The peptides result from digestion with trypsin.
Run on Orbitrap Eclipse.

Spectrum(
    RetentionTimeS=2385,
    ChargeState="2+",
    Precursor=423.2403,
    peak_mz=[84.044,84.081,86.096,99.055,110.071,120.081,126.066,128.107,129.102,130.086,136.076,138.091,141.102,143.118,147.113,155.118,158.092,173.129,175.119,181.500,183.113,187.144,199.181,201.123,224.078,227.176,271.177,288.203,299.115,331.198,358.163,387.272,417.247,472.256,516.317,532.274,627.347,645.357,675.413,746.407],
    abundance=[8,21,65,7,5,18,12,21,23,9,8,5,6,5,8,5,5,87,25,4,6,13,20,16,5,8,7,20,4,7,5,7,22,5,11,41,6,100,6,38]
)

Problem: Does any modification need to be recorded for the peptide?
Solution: Modifications to report: none.

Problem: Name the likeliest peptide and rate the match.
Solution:
1. VTEVELR (prob. 0.85)
2. SLLDELR (prob. 0.10)
Different peptides fit this precursor.

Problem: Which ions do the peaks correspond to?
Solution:
imm(E-H2O) 84.044
imm(L/I) 86.096
y1-NH3 158.092
a2 173.129
y1 175.119
b2-H2O 183.113
b2 201.123
y2-NH3 271.177
y2 288.203
EVE internal 358.163
y3 417.247
y4 516.317
y5-H2O 627.347
y5 645.357
y6 746.407